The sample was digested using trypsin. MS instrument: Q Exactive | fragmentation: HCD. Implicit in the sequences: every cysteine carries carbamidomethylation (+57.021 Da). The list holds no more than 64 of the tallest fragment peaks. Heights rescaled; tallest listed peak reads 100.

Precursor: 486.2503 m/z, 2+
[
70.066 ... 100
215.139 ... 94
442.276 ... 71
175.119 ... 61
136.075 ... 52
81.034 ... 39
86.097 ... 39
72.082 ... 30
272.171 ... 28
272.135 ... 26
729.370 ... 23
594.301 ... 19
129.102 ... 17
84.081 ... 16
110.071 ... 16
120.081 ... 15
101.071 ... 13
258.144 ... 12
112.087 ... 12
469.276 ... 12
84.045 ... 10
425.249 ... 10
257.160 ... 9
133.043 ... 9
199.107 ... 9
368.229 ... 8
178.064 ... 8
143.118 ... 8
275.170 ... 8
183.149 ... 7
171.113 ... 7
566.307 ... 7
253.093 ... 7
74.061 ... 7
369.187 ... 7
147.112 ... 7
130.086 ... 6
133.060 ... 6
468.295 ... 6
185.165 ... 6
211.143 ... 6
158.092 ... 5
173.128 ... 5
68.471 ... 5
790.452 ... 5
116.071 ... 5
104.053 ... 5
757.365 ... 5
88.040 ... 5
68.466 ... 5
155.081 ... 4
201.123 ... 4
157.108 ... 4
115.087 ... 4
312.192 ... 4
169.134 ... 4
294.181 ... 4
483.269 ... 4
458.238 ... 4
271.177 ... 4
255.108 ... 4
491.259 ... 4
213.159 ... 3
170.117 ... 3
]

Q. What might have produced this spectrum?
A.
#1 RDPPQYPV (very likely)

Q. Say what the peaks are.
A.
| m/z | ion |
|---|---|
| 70.066 | imm. P |
| 72.082 | imm. V |
| 84.045 | imm. Q-NH3 |
| 88.040 | imm. D |
| 101.071 | imm. Q |
| 112.087 | imm. R-NH3 |
| 136.075 | imm. Y |
| 215.139 | y2 |
| 255.108 | b2-NH3 |
| 272.135 | b2 |
| 369.187 | b3 |
| 566.307 | a5 |
| 594.301 | b5 |
| 729.370 | a6 |
| 757.365 | b6 |

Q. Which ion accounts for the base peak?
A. The ion imm. P gives the peak at m/z 70.066; it corresponds to the immonium ion of proline.

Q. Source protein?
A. Non-secretory ribonuclease (RNASE2, P10153), residues 145 to 152.

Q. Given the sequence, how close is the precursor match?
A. The m/z calculates to 486.2509, so the error is -1.2 ppm.